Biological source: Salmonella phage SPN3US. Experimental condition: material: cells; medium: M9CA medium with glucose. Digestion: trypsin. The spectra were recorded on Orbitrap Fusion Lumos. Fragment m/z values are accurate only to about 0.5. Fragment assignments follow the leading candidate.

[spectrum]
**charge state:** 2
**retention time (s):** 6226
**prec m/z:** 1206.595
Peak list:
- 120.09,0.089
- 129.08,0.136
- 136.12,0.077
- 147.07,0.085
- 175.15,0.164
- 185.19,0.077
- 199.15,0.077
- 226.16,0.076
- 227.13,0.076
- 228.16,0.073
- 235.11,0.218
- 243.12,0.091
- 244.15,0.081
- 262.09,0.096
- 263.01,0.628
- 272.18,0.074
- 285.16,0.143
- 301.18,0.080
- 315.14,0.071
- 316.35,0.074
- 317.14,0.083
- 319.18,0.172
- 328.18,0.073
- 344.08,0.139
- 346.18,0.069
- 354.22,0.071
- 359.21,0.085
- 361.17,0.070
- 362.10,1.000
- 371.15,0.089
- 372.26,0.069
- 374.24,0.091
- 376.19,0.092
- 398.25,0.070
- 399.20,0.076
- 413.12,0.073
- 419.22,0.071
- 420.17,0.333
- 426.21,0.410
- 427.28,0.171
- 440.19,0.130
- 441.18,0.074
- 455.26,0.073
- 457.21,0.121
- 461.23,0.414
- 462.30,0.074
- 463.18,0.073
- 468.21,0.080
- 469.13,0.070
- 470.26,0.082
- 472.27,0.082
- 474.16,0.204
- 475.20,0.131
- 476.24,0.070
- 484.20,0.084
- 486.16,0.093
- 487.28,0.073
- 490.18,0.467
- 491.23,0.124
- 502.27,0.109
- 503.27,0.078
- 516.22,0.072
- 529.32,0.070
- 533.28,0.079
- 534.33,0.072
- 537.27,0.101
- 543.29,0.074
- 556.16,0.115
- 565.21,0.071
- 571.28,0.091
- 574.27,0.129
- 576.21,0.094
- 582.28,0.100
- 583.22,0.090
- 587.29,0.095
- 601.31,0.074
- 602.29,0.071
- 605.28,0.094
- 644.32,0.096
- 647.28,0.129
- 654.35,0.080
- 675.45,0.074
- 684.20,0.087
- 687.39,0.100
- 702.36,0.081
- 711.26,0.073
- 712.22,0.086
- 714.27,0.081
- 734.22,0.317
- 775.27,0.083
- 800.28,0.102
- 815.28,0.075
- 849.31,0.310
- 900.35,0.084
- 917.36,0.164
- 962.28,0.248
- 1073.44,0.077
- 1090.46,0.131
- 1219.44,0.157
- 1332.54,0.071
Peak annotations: y1 at 147.07; y2 at 262.09; y3 at 319.18; y4 at 420.17; y5 at 533.28; y6 at 647.28; y7 at 734.22; y8 at 849.31; y9 at 962.28; y10 at 1090.46; y11 at 1219.44; y12 at 1332.54; b2 at 263.01; b3 at 362.10; b4 at 461.23; b5 at 574.27; b9 at 917.36; y1-H2O at 129.08; y5-NH3 at 516.22; y10-NH3 at 1073.44; b3-H2O at 344.08; b5-H2O at 556.16; b7-H2O at 714.27; b9-NH3 at 900.35; a2 at 235.11; immonium F at 120.09; immonium Y at 136.12; b4 isotope at 462.30
Best hit: DFVVLTGNAYLEQLDSNITGDK (confidence 0.99)
Matched intensity: 44%
Cleavages seen: 17 of 21
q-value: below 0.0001
Order not fixed by the main ion series: D1-F2, T6-A9